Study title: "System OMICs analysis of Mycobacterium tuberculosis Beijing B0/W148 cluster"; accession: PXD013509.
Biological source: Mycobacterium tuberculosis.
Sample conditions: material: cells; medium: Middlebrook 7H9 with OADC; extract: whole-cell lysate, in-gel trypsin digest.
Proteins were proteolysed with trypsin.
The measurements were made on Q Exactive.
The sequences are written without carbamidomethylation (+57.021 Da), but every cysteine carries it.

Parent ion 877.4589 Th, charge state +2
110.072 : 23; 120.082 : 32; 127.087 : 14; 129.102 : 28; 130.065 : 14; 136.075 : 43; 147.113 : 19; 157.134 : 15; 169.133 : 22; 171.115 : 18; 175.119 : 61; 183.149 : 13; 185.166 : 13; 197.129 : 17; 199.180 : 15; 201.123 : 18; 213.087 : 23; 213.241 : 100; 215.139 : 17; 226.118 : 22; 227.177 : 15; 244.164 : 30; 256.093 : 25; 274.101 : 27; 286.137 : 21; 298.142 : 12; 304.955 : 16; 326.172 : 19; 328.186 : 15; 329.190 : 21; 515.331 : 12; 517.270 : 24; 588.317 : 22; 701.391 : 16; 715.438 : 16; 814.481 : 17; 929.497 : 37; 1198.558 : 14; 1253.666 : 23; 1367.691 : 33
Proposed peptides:
1. DGTLGGPNLDLLAGVADR [good]
Calculated monoisotopic mass: 1752.9006 Da
Error: +1.5 ppm
Intensity explained: 29%
Bond coverage: 8 of 17
Source protein: Phosphoribosyl isomerase A (priA, P9WMM5)
Taxon: Mycobacterium tuberculosis
Observed mass: 1752.903 Da
Order taken from the database: D1-T3, L4-G6, P7-L9, G14-D17
Peak identities: {"y_1": 175.119, "b_3-H2O": 256.093, "b_3": 274.101, "int(VAD)": 286.137, "y_5": 517.270, "y_6": 588.317, "y_7": 701.391, "y_8": 814.481, "y_9": 929.497, "y_12": 1253.666}